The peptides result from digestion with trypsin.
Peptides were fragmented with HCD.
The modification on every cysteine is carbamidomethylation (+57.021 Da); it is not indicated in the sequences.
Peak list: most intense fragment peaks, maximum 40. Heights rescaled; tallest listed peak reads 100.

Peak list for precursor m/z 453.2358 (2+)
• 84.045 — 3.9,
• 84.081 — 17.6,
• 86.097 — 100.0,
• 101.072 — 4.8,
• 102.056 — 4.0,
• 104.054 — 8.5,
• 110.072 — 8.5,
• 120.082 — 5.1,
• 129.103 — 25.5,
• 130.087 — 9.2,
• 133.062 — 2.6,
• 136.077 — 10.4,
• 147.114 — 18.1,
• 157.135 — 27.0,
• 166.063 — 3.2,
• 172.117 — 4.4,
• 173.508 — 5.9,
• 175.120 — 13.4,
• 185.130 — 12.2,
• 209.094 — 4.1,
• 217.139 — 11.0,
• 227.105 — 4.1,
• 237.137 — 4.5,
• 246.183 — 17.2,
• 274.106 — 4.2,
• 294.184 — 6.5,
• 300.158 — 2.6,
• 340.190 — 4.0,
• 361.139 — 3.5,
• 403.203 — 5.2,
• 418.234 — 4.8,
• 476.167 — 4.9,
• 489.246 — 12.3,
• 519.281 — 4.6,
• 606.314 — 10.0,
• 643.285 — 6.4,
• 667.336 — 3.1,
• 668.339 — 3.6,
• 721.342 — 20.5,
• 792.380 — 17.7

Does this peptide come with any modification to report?
None.

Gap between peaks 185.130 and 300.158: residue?
The spacing comes out at 115.028. That corresponds to aspartate (D), residue mass 115.027.

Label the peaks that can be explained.
y1	147.114
y2	246.183
y4	418.234
y5	519.281
y6	606.314
y7	721.342
y8	792.380
b2	185.130
b3	300.158
y1-H2O	129.103
y1-NH3	130.087
a2	157.135
int. ADS	274.106
int. DSTG	361.139
K-NH3 immonium	84.081
L/I immonium	86.097

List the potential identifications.
1) LADSTGDVK, confident, 99%

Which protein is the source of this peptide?
V-type proton ATPase catalytic subunit A (VMA1, P17255), residues 1025 to 1033.

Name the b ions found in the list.
b2 and b3.

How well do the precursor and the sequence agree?
m/z (calc) = 453.2324; error = +7.6 ppm.